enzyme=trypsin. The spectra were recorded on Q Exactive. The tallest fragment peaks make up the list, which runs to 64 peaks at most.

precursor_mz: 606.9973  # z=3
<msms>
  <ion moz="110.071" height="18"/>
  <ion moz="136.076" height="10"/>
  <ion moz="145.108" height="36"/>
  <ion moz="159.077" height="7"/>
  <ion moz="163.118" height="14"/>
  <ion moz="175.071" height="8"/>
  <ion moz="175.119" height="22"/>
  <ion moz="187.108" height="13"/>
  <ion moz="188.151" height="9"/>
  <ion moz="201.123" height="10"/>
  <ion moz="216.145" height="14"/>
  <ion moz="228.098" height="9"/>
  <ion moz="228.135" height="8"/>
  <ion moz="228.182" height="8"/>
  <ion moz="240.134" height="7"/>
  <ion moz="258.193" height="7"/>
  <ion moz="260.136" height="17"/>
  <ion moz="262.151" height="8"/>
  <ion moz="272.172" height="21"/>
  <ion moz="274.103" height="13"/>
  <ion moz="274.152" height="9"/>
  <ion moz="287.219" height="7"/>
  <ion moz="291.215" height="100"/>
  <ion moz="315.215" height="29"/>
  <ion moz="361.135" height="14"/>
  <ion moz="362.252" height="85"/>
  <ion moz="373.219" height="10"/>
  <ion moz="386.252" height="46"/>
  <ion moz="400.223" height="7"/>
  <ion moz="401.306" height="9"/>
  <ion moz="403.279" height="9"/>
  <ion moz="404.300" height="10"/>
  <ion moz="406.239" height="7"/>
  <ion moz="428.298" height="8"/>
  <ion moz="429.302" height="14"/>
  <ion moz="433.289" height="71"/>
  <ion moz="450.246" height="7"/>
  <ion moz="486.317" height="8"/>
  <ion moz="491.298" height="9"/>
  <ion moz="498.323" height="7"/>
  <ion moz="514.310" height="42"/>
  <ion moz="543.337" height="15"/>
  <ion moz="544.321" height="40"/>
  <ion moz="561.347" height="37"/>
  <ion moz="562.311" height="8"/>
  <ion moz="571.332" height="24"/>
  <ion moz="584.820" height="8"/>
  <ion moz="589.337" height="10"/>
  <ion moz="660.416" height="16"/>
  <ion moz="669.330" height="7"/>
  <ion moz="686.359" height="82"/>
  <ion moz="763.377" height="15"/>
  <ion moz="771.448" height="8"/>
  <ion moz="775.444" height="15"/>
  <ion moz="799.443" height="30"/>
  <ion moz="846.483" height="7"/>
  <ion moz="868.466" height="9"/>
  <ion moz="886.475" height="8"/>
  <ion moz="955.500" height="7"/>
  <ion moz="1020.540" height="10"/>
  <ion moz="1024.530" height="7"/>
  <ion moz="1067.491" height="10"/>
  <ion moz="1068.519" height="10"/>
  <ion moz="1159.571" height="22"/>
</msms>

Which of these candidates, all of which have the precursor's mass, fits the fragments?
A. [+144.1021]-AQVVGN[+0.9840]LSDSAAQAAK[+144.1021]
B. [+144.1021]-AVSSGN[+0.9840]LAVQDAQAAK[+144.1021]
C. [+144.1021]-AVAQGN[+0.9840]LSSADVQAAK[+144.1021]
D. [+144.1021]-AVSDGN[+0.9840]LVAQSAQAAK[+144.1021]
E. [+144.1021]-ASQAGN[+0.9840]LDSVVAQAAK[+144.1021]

Candidate C. The matched b and y ions number 5 for A, 6 for B, 17 for C, 6 for D and 5 for E.

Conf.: firm
Peaks accounted for: 291.215 = y1; 362.252 = y2; 433.289 = y3; 561.347 = y4; 660.416 = y5; 775.444 = y6; 846.483 = y7; 1020.540 = y9; 216.145 = b1; 315.215 = b2; 386.252 = b3; 514.310 = b4; 571.332 = b5; 686.359 = b6; 799.443 = b7; 886.475 = b8; 1159.571 = b11; 543.337 = y4-H2O; 544.321 = y4-NH3; 669.330 = b6-NH3; 868.466 = b8-H2O; 955.500 = b9-H2O; 188.151 = a1; 287.219 = a2; 486.317 = a4; 771.448 = a7; 159.077 = internal SA; 175.071 = internal SS; 201.123 = internal LS; 228.135 = internal VQ; 274.103 = internal SAD; 361.135 = internal SSAD; 145.108 = whole tag